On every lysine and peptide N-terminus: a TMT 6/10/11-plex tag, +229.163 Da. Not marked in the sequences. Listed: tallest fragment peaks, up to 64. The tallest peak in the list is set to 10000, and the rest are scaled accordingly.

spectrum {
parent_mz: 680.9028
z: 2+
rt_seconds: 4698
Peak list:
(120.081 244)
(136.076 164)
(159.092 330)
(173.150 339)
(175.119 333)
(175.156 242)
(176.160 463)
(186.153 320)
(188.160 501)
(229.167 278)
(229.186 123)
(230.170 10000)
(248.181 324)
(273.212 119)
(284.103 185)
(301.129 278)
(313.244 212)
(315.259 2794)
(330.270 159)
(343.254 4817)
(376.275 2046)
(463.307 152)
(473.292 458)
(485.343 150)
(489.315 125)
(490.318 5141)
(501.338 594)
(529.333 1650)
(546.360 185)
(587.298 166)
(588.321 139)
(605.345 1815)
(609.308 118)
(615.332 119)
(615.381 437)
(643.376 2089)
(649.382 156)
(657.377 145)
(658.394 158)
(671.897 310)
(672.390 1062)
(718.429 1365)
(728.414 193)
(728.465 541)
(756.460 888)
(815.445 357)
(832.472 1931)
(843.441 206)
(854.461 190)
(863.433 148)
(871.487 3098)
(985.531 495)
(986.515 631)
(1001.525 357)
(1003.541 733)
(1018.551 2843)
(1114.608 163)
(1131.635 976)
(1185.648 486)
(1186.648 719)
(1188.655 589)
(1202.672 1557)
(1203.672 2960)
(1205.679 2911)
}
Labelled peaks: 376.275 y1 +K, 490.318 y2 +N, 605.345 y3 +D, 718.429 y4 +L, 832.472 y5 +N, 1018.551 y6 +W, 343.254 b1 +L, 529.333 b2 +W, 643.376 b3 +N, 756.460 b4 +L, 871.487 b5 +D, 985.531 b6 +N, 473.292 y2-NH3, 588.321 y3-NH3, 815.445 y5-NH3, 1001.525 y6-NH3, 854.461 b5-NH3, 315.259 a1, 501.338 a2, 615.381 a3, 728.465 a4, 671.897 p-H2O(2+), 672.390 p-NH3(2+), 301.129 int WN, 159.092 immonium W, 230.170 whole tag
Suggested sequence: LWNLDNK
Confidence: 0.99
Not ruled out: none found
Modifications: only the fixed ones; Theoretical neutral mass: 1359.7916 Da; Mass error: -0.4 ppm; Cleavages seen: 6 of 6; Protein match: Connector of kinase to AP-1, isoform E (Cka, D3DML3); Location: 701-707; Organism: Drosophila melanogaster; Neutral mass: 1359.791 Da; Residues whose order the peaks leave open: none

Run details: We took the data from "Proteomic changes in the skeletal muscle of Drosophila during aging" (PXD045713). The sample was sourced from Drosophila melanogaster. The sample: run type: fraction series; strain: w1118; material: thorax (skeletal muscle), male; mixed conditions: age 1 week and 8 weeks; fraction: 10. Proteins were cut into peptides with trypsin. The instrument was Orbitrap Fusion, and the fragmentation method was HCD.